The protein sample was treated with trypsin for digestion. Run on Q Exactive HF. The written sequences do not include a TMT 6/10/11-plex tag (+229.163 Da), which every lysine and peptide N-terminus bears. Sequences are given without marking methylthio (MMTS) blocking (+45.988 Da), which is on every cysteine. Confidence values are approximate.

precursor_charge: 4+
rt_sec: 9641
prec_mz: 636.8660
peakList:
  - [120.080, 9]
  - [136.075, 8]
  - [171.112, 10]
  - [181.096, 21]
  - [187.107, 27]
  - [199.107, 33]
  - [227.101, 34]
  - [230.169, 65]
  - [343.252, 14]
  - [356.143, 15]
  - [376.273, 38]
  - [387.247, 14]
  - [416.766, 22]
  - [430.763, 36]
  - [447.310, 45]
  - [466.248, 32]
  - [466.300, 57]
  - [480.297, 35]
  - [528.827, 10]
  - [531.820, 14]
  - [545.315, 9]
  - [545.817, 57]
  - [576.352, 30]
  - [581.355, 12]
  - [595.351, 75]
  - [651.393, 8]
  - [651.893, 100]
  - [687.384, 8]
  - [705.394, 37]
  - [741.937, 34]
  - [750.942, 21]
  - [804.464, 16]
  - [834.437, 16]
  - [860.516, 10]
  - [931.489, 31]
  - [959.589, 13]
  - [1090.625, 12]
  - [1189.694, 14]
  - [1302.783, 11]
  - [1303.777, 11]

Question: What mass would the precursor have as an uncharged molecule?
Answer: Mass (neutral) 2543.435 Da, computed as (m/z − 1.00728) × 4.

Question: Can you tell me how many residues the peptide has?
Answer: Residues: 17.

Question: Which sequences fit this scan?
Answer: KGESVMVLPTLPEEEAK
P(correct): 99%
Also possible: none close

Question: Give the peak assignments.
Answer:
  171.112 internal-PT-CO
  181.096 internal-PT-H2O
  187.107 internal-SV
  199.107 internal-PT
  227.101 internal-PE
  230.169 intact tag
  356.143 internal-PEE
  376.273 y1
  387.247 b3++
  430.763 b4++
  447.310 y2
  466.248 y6++
  480.297 b5++
  545.817 b6++
  576.352 y3
  595.351 b7++
  651.893 b8++
  687.384 y4-H2O
  705.394 y4
  741.937 b10-H2O++
  750.942 b10++
  834.437 y5
  860.516 b4
  931.489 y6
  959.589 b5
  1090.625 b6
  1189.694 b7
  1302.783 b8
  1303.777 b8 isotope

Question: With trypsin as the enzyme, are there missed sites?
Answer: 1, on the C-terminal side of K1.

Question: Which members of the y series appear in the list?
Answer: y1, y2, y3, y4, y5 and y6.

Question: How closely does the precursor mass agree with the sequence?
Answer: Theoretical m/z 636.8695; mass error -5.5 ppm.

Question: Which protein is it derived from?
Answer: Peroxiredoxin-6 (Prdx6, O35244, Rattus norvegicus), residues 183 to 199.